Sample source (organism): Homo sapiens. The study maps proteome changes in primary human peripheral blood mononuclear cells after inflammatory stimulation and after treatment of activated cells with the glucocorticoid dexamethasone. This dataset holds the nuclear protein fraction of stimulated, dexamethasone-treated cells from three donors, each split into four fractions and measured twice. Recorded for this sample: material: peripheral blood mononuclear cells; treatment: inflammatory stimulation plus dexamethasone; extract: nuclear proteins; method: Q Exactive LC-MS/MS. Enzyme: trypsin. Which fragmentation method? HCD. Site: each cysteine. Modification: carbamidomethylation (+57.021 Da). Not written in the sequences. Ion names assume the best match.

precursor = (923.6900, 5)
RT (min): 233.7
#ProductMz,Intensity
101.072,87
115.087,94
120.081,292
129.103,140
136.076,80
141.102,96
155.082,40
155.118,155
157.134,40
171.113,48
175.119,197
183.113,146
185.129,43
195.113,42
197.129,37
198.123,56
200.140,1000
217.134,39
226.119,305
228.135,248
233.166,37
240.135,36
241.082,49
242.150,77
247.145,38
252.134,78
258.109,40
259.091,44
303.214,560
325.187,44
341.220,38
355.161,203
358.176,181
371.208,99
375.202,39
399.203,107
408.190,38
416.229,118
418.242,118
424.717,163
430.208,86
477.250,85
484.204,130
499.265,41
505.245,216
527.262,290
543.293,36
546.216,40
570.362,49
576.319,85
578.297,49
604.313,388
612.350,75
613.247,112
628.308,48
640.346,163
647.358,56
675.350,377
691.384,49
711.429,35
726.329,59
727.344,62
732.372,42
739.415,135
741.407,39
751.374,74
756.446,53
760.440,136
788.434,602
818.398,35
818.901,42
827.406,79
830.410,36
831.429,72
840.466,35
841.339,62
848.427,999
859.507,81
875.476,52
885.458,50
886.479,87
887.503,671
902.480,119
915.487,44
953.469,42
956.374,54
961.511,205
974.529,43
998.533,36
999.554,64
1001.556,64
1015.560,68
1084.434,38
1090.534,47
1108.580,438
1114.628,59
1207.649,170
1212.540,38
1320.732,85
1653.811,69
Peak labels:
y1+: 175.12
y2+: 303.21
y3+: 418.24
y6+: 751.37
y7+: 848.43
y7++: 424.72
y8+: 961.51
y9+: 1108.58
y10+: 1207.65
y11+: 1320.73
y15++: 875.48
y17++: 974.53
b2+: 228.14
b3+: 325.19
b6+: 732.37
b8+: 902.48
b9+: 1015.56
b10+: 1114.63
y7-H2O+: 830.41
y16-NH3++: 915.49
b8-NH3+: 885.46
b9-NH3+: 998.53
a2+: 200.14
internal-PG: 155.08
internal-AL-CO: 157.13
internal-VA: 171.11
internal-AL: 185.13
internal-PP: 195.11
internal-VP: 197.13
internal-PQ-CO: 198.12
internal-PQ: 226.12
internal-EE-H2O: 241.08
internal-IQ: 242.15
internal-FV: 247.15
internal-PPG: 252.13
internal-QE: 258.11
internal-EE: 259.09
internal-IQV: 341.22
internal-PQE: 355.16
internal-PPY: 358.18
internal-PPGF: 399.20
internal-PYF: 408.19
internal-PGFQ: 430.21
internal-PQEE: 484.20
internal-PPYF: 505.25
internal-PPGFQ: 527.26
internal-PGFQL: 543.29
internal-PYFVA: 578.30
internal-PPYFV: 604.31
internal-PQEEE: 613.25
internal-PPGFQL: 640.35
internal-PPYFVA: 675.35
internal-PYFVAL: 691.38
internal-PQEEEL: 726.33
immonium Q: 101.07
immonium F: 120.08
immonium Y: 136.08
Top hit: NIPPYFVALVPQEEELDDQKIQVTPPGFQLVFLPFADDKR as its M+1 isotope, probability 0.85
Mods: none
Explained intensity: 68%
Backbone bonds with an ion: 17 of 39
Source protein: X-ray repair cross-complementing protein 6 (XRCC6, P12956)
Location: 405-444
Precursor neutral mass: 4613.414 Da (M+1 peak)